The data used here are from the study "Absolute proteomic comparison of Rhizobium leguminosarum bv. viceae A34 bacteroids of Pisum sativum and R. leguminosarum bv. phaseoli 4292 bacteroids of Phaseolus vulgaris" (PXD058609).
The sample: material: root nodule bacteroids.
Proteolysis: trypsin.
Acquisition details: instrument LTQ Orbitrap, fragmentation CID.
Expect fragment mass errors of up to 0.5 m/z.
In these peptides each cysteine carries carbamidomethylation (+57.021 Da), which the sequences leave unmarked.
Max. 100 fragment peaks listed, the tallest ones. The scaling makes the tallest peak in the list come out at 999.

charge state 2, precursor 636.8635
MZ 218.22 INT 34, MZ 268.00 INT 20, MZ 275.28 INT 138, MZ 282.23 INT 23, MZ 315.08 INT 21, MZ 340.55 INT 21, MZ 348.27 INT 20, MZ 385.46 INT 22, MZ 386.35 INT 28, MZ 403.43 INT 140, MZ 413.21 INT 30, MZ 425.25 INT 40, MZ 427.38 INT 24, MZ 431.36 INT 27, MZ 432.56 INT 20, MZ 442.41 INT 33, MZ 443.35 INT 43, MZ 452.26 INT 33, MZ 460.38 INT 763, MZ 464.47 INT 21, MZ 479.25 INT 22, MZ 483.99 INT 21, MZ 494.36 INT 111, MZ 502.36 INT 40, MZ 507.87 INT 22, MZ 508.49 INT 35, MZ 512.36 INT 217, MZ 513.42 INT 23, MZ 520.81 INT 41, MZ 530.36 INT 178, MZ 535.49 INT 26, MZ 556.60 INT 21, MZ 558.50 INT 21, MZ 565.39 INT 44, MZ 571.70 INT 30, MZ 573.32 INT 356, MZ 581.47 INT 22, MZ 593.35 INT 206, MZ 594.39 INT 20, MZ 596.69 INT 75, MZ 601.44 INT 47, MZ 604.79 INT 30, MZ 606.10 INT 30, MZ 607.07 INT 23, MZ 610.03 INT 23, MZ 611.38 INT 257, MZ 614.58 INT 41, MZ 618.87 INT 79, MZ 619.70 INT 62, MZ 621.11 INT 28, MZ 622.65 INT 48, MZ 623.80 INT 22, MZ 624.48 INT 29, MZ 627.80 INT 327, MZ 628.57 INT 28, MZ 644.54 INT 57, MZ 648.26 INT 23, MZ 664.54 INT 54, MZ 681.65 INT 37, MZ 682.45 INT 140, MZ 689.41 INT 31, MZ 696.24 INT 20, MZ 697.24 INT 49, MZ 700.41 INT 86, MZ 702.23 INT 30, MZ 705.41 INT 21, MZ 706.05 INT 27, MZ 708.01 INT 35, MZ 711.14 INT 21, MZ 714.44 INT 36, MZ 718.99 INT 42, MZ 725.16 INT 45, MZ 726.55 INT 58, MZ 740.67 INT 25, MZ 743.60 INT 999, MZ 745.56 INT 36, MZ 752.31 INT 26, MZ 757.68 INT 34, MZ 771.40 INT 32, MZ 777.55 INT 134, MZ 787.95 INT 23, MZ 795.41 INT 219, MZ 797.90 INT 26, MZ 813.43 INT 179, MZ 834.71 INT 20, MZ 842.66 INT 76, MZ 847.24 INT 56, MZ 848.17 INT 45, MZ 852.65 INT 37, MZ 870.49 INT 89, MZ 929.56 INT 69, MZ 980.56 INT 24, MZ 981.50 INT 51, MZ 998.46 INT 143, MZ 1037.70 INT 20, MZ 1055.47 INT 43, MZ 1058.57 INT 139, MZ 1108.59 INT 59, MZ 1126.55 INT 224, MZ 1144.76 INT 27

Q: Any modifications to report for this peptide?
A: No modification to report.

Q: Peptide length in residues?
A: 13 residues.

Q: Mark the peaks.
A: y2 +AK = 218.22, y3 +G = 275.28, y4 +Q = 403.43, y5 +G = 460.38, y6 +L = 573.32, y7 +A = 644.54, y8 +V = 743.60, y10 +SV = 929.56, y11 +E = 1058.57, b4 = 431.36, b5 +V = 530.36, b7 +VA = 700.41, b8 +L = 813.43, b9 +G = 870.49, b10 +Q = 998.46, b11 +G = 1055.47, b12 +A = 1126.55, b4-H2O = 413.21, b5-H2O = 512.36, b6-H2O = 611.38, b7-H2O = 682.45, b8-H2O = 795.41, b10-H2O = 980.56, b10-NH3 = 981.50, b12-H2O = 1108.59, a5 = 502.36, parent-H2O++ = 627.80, b5-H2O M+1 = 513.42

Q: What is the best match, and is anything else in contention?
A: LTESVVALGQGAK - secure

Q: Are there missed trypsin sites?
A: None present.

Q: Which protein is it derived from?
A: DUF883 domain-containing protein (HB770_12795, A0A2L1CYU1, Rhizobium leguminosarum), residues 39 to 51.

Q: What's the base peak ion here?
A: m/z 743.60 is assigned as y8, that is, the last 8 residues (VALGQGAK), charge 1+.

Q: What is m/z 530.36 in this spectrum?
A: The peak at m/z 530.36 is the ion b5, which here means the first 5 residues (LTESV), charge 1+.